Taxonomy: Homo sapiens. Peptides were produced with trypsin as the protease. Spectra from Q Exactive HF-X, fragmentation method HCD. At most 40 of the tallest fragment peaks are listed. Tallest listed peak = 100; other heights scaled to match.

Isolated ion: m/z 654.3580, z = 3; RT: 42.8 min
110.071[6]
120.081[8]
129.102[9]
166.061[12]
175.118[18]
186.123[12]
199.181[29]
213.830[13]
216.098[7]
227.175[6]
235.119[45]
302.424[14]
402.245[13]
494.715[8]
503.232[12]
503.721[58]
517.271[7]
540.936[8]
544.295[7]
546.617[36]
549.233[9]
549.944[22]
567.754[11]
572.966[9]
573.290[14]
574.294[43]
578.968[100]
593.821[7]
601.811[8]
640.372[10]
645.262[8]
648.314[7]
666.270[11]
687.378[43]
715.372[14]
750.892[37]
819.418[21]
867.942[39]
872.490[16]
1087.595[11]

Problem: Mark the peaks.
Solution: 578.968 = y15+++ | 235.119 = int(PH) | 687.378 = y6+ | 574.294 = y5+ | 867.942 = y15++ | 750.892 = y13++ | 546.617 = y14+++ | 199.181 = a2+ | 819.418 = y14++ | 175.118 = y1+ | 872.490 = y7+ | 715.372 = y12++ | 402.245 = y3+ | 216.098 = int(SQ) | 544.295 = y9++ | 517.271 = y4+ | 227.175 = b2+ | 110.071 = imm H

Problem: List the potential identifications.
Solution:
1. LLPHANEVSQK[Carbamidomethyl]IGDNLR (prob. 0.90)